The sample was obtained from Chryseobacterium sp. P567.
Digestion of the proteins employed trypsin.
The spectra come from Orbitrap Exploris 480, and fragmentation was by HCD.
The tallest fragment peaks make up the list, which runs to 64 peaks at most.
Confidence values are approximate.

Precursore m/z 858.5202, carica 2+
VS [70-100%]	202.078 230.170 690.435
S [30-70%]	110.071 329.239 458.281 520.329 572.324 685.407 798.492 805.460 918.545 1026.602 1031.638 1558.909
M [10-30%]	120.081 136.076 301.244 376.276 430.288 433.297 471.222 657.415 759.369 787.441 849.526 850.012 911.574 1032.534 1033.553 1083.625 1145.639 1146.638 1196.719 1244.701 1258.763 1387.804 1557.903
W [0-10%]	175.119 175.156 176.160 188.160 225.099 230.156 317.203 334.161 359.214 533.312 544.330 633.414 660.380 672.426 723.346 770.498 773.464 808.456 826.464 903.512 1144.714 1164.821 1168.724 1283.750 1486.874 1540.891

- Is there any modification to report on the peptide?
  Yes. The peptide carries the following: a TMT 6/10/11-plex tag on the N-terminus and a TMT 6/10/11-plex tag on K12.

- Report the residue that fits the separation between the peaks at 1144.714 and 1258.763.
  Gap 114.049: asparagine (N), residue mass 114.043.

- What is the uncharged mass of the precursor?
  Computed: 1715.026 Da. Method: (m/z − 1.00728) × 2.

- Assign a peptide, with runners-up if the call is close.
  * [TMT6plex]-VENIILDGISGK[TMT6plex] [99%]

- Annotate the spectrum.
  690.44: y5
230.17: whole tag
1026.60: b7
685.41: b4
572.32: b3
798.49: b5
918.55: y7
520.33: y3
1031.64: y8
329.24: b1
458.28: b2
805.46: y6
911.57: b6
376.28: y1
657.42: a4
301.24: a1
433.30: y2
850.01: parent-NH3^2
1387.80: y11
1083.63: b8
1258.76: y10
1196.72: b9
430.29: a2
1144.71: y9
1283.75: b10
633.41: y4
544.33: a3
770.50: a5
672.43: y5-H2O

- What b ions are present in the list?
  b1, b2, b3, b4, b5, b6, b7, b8, b9 and b10.

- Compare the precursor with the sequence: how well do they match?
  Computed m/z 858.5190, giving +1.4 ppm error.